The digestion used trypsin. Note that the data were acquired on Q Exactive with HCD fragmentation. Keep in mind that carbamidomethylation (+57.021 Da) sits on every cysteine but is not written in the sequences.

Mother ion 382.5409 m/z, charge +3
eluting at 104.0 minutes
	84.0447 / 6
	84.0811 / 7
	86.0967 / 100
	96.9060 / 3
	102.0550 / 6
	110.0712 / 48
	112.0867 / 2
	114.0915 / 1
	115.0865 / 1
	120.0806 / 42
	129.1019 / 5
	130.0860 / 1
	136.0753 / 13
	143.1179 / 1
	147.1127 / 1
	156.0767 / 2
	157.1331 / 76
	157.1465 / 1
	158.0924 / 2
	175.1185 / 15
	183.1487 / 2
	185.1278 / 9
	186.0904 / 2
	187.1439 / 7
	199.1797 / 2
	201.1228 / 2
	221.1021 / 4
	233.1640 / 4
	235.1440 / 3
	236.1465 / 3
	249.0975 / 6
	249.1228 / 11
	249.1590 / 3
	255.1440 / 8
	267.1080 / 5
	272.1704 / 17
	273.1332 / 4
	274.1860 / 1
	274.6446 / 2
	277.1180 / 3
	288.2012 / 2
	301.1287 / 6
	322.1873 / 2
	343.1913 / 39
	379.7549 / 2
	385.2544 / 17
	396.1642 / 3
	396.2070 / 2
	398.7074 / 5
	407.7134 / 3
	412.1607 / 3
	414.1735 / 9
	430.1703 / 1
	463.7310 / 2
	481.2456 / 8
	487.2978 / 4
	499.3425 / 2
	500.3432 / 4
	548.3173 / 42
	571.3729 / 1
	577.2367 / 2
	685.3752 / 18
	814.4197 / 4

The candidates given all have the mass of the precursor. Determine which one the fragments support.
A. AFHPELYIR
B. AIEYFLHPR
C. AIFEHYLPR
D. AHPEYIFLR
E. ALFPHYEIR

AIFEHYLPR, option C. b and y ions matched: 2 for A, 4 for B, 10 for C, 2 for D and 6 for E.

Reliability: high
Fragment ions: 86.0967 imm. L/I, 157.1331 a2, 110.0712 imm. H, 548.3173 y4, 120.0806 imm. F, 343.1913 y5^2, 685.3752 y5, 272.1704 y2, 385.2544 y3, 175.1185 y1, 136.0753 imm. Y, 249.1228 int(FE-CO), 414.1735 int(FEH), 185.1278 b2, 255.1440 y2-NH3, 481.2456 y7^2, 301.1287 int(HY), 102.0550 imm. E, 249.0975 int(EH-H2O), 84.0447 imm. E-H2O, 398.7074 y6-H2O^2, 267.1080 int(EH), 273.1332 int(HY-CO), 814.4197 y6, 277.1180 int(FE), 396.1642 int(FEH-H2O), 412.1607 int(EHY-H2O), 407.7134 y6^2, 112.0867 imm. R-NH3, 158.0924 y1-NH3, 577.2367 int(FEHY), 430.1703 int(EHY)